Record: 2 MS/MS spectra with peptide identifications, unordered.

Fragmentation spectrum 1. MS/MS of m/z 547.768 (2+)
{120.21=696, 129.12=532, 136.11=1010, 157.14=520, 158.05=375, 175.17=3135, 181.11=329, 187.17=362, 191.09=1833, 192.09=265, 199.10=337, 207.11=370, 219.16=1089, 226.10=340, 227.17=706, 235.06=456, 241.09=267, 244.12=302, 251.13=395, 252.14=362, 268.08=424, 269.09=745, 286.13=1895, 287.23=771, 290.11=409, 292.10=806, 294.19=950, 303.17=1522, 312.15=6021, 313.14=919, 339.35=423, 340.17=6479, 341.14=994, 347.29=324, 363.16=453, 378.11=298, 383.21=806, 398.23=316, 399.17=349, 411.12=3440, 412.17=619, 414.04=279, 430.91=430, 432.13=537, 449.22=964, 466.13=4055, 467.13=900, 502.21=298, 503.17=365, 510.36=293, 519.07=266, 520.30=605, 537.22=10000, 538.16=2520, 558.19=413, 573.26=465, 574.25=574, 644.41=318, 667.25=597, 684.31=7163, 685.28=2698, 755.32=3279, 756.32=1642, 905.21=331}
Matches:
  [Ammonia-loss]-QDIAFAYQR (almost certain)
Molecular formula: C50H71N13O15 | Theoretical neutral mass: 1093.5193 Da | Matched intensity: 75% | Backbone bonds with an ion: 7 of 8 | Precursor neutral mass: 1093.521 Da | Order not shown by the fragments: Q1-D2
Fragment annotation:
mz,ion
537.22,y4
684.31,y5
340.17,b3
312.15,a3
466.13,y3
411.12,b4
755.32,y6
175.17,y1
685.28,y5 13C
538.16,y4 13C
286.13,y2-NH3
756.32,y6 13C
303.17,y2
136.11,imm. Y
449.22,y3-NH3
467.13,y3 13C
269.09,y4^2+
227.17,b2
412.17,b4 13C
520.30,y4-NH3
667.25,y5-NH3
157.14,y1-H2O
558.19,b5
199.10,a2
378.11,y6^2+

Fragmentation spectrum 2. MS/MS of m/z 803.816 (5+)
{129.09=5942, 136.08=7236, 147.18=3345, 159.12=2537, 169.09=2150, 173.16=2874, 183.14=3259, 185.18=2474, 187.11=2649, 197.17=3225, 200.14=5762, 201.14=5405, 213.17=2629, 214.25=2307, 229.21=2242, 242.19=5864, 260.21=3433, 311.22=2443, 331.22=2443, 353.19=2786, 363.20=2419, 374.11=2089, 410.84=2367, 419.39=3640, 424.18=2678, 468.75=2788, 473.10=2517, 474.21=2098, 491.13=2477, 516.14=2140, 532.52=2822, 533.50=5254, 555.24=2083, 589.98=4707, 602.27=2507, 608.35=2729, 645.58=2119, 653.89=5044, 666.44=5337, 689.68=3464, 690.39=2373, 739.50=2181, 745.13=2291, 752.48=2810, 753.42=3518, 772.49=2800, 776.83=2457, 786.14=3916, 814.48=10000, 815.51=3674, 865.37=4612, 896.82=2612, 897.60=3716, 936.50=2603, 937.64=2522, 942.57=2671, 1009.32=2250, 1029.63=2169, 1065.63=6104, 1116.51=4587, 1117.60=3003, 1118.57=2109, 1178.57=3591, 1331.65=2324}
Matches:
  KVHEEEIAELQAQIQYAQISVEM[Oxidation]DVSSKPDLSAALK as its M+1 isotope (almost certain)
Molecular formula: C174H285N45O61S | Theoretical neutral mass: 4013.0303 Da | Matched intensity: 54% | Backbone bonds with an ion: 19 of 35 | Precursor neutral mass: 4014.044 Da (M+1 peak) | Order not shown by the fragments: K1-H3, I14-E22, M23-D24, P29-D30, L31-A33
Fragment annotation:
mz,ion
814.48,y8
136.08,imm. Y
1065.63,b9
129.09,y1-H2O
242.19,y2-H2O
200.14,a2
533.50,b9^2+
653.89,b11^2+
589.98,b10^2+
865.37,b7
1116.51,y11
815.51,y8 13C
1178.57,b10
753.42,b13^2+
689.68,b12^2+
260.21,y2
147.18,y1
183.14,b3^2+
1117.60,y11 13C
752.48,b6
468.75,b8^2+
608.35,y12^2+
942.57,y9
936.50,b8
602.27,y6
331.22,y3
739.50,y14^2+
1029.63,y10

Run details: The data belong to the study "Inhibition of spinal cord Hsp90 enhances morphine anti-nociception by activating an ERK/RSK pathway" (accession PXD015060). The sample comes from Mus musculus. Source instrument: Orbitrap Fusion Lumos. Expect fragment mass errors of up to 0.5 m/z.